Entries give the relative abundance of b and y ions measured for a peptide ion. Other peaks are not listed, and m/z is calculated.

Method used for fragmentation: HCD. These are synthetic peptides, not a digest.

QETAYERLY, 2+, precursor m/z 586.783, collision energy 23
182.081 <0.20> [y1],
258.108 <0.34> [b2],
295.165 <0.09> [y2],
359.156 <0.07> [b3],
372.190 <0.03> [y5^2],
407.708 <0.04> [y6^2],
430.193 <0.04> [b4],
451.266 <0.23> [y3],
458.232 <0.15> [y7^2],
496.246 <0.12> [b8^2],
580.309 <0.76> [y4],
593.257 <0.02> [b5],
743.372 <1.00> [y5],
814.409 <0.41> [y6],
878.400 <0.02> [b7],
915.457 <0.73> [y7],
991.484 <0.02> [b8],
1044.500 <0.06> [y8]

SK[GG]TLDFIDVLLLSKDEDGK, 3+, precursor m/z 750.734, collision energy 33
147.113 <0.38> [y1],
204.134 <0.48> [y2],
330.177 <0.61> [b2],
431.225 <0.33> [b3],
448.204 <0.23> [y4],
517.761 <0.22> [b8^2],
563.231 <0.36> [y5],
567.295 <0.16> [b9^2],
666.356 <0.15> [y12^2],
680.380 <0.15> [b11^2],
691.326 <0.37> [y6],
778.358 <1.00> [y7],
796.432 <0.23> [y14^2],
806.404 <0.38> [b6],
853.946 <0.33> [y15^2],
891.442 <0.94> [y8],
910.488 <0.35> [y16^2],
961.012 <0.49> [y17^2],
1004.526 <0.84> [y9],
1034.515 <0.51> [b8],
1117.610 <0.75> [y10],
1133.584 <0.39> [b9],
1216.678 <0.17> [y11],
1246.668 <0.26> [b10],
1331.705 <0.38> [y12]

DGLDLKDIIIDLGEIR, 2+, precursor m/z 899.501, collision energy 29
175.119 <0.30> [y1],
286.140 <0.19> [b3],
288.203 <0.24> [y2],
401.167 <0.47> [b4],
474.267 <0.08> [y4],
514.251 <0.11> [b5],
587.351 <0.57> [y5],
642.880 <0.26> [y11^2],
699.422 <0.27> [y12^2],
702.378 <0.34> [y6],
756.935 <0.15> [y13^2],
757.373 <0.25> [b7],
815.462 <0.42> [y7],
841.988 <0.35> [y15^2],
870.457 <0.21> [b8],
928.546 <0.61> [y8],
983.541 <0.16> [b9],
1041.630 <0.38> [y9],
1096.625 <0.09> [b10],
1156.657 <1.00> [y10],
1211.652 <0.09> [b11],
1284.752 <0.40> [y11],
1512.863 <0.08> [y13]

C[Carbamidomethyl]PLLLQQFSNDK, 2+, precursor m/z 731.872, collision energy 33
147.113 <0.07> [y1],
258.091 <0.13> [b2],
262.140 <0.08> [y2],
371.175 <1.00> [b3],
376.183 <0.09> [y3],
463.215 <0.23> [y4],
484.259 <0.27> [b4],
490.246 <0.01> [y8^2],
597.343 <0.08> [b5],
610.283 <0.20> [y5],
651.856 <0.10> [y11^2],
725.401 <0.04> [b6],
738.342 <0.15> [y6],
853.460 <0.03> [b7],
866.400 <0.23> [y7],
979.484 <0.51> [y8],
1092.568 <0.28> [y9],
1205.652 <0.12> [y10],
1302.705 <0.03> [y11]

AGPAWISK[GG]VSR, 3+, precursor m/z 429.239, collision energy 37
129.066 <0.21> [b2],
175.119 <0.30> [y1],
226.119 <0.29> [b3],
262.151 <0.54> [y2],
297.156 <0.09> [b4],
302.182 <0.03> [y4^2],
345.698 <0.05> [y5^2],
361.219 <0.80> [y3],
402.240 <0.02> [y6^2],
483.235 <0.04> [b5],
596.319 <0.02> [b6],
603.357 <0.24> [y4],
690.389 <1.00> [y5],
803.473 <0.60> [y6],
989.553 <0.30> [y7],
1060.590 <0.21> [y8]

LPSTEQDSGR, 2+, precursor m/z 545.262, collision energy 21
211.144 <0.11> [b2],
298.176 <0.04> [b3],
319.172 <0.13> [y3],
399.224 <0.02> [b4],
434.199 <0.03> [y4],
440.194 <0.09> [y8^2],
488.720 <1.00> [y9^2],
528.266 <0.05> [b5],
562.258 <0.08> [y5],
656.325 <0.01> [b6],
691.301 <0.07> [y6],
771.352 <0.09> [b7],
792.348 <0.06> [y7],
879.380 <0.25> [y8],
976.433 <0.05> [y9]

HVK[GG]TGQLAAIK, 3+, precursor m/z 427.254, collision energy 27
147.113 <0.51> [y1],
237.135 <0.28> [b2],
240.140 <0.07> [b3^2],
258.181 <0.07> [y5^2],
260.197 <0.23> [y2],
290.664 <0.18> [b4^2],
319.174 <0.08> [b5^2],
331.234 <0.30> [y3],
383.204 <0.15> [b6^2],
402.271 <0.95> [y4],
439.746 <0.07> [b7^2],
475.264 <0.11> [b8^2],
479.272 <0.08> [b3],
510.783 <0.09> [b9^2],
515.355 <1.00> [y5],
522.314 <0.07> [y9^2],
571.848 <0.04> [y10^2],
580.320 <0.10> [b4],
637.342 <0.11> [b5],
643.414 <0.21> [y6],
700.435 <0.27> [y7],
765.400 <0.28> [b6],
801.483 <0.15> [y8],
1020.559 <0.05> [b9]

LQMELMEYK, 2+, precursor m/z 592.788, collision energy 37
147.113 <0.34> [y1],
242.150 <0.89> [b2],
310.176 <1.00> [y2],
373.190 <0.05> [b3],
439.219 <0.38> [y3],
502.233 <0.05> [b4],
570.259 <0.52> [y4],
683.343 <0.40> [y5],
812.386 <0.29> [y6],
943.426 <0.69> [y7],
1071.485 <0.05> [y8]

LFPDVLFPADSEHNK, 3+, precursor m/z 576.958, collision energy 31
147.113 <0.02> [y1],
261.160 <0.24> [b2],
307.648 <0.03> [y5^2],
365.162 <0.02> [y6^2],
398.215 <0.07> [y3],
449.207 <0.36> [y8^2],
473.239 <0.02> [b4],
522.741 <0.13> [y9^2],
527.257 <0.04> [y4],
572.308 <0.34> [b5],
579.283 <0.03> [y10^2],
614.289 <0.13> [y5],
628.817 <0.02> [y11^2],
685.392 <0.01> [b6],
686.331 <0.03> [y12^2],
729.316 <0.19> [y6],
734.859 <0.11> [y13^2],
800.353 <0.15> [y7],
808.391 <0.01> [y14^2],
897.406 <1.00> [y8],
1044.474 <0.29> [y9],
1157.559 <0.11> [y10],
1256.627 <0.03> [y11],
1371.654 <0.02> [y12]

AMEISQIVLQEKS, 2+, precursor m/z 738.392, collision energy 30
203.085 <0.65> [b2],
234.145 <0.21> [y2],
332.127 <1.00> [b3],
363.187 <0.17> [y3],
445.212 <0.13> [b4],
491.246 <0.26> [y4],
516.290 <0.01> [y9^2],
532.244 <0.06> [b5],
604.330 <0.44> [y5],
660.302 <0.09> [b6],
703.398 <0.37> [y6],
773.386 <0.12> [b7],
816.483 <0.25> [y7],
872.455 <0.06> [b8],
944.541 <0.17> [y8],
985.539 <0.02> [b9],
1031.573 <0.73> [y9],
1144.657 <0.25> [y10],
1273.700 <0.18> [y11]

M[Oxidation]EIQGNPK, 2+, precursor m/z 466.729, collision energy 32
147.113 <0.42> [y1],
244.166 <1.00> [y2],
277.085 <0.38> [b2],
390.169 <0.32> [b3],
415.230 <0.76> [y4],
543.289 <0.84> [y5],
656.373 <0.94> [y6],
785.415 <0.39> [y7]